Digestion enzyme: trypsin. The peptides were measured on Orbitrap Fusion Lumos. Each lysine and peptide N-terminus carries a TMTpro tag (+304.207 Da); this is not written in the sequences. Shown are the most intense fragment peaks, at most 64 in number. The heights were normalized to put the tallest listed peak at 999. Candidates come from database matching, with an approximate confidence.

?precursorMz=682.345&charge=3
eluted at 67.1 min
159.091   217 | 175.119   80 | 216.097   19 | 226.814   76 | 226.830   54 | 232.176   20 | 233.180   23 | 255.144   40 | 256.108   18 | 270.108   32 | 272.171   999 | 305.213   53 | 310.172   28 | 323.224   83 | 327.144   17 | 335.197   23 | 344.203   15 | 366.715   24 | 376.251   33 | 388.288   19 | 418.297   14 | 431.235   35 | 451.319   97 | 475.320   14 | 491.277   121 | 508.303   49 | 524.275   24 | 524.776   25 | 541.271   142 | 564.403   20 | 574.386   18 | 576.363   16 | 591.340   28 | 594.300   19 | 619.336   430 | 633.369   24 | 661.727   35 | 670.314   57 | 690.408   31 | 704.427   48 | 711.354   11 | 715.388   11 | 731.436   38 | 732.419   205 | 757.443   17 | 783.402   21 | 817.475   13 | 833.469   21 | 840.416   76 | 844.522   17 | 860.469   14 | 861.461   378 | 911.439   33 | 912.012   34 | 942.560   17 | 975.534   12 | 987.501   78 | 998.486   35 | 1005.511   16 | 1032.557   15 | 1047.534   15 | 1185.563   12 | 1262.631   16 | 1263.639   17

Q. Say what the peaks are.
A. 175.119 y1 +R, 272.171 y2 +P, 541.271 y5 +PGD, 670.314 y6 +E, 783.402 y7 +I, 840.416 y8 +G, 998.486 y10 +SA, 376.251 b1 +A, 491.277 b2 +D, 619.336 b3 +Q, 732.419 b4 +I, 861.461 b5 +Q[Deamidated], 1047.534 b6 +W, 1262.631 b9 +SAG, 255.144 y2-NH3, 327.144 y6-NH3++, 715.388 b4-NH3, 591.340 a3, 704.427 a4, 833.469 a5, 216.097 SAG internal, 270.108 PGD internal, 159.091 immonium W, 305.213 whole tag, 1263.639 b9 13C

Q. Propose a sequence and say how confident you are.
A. ADQIQ[Deamidated]WSAGIEPGDPR
Est. probability: 99%

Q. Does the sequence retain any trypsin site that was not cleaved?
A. No site was missed.

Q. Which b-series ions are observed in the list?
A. b1, b2, b3, b4, b5, b6 and b9.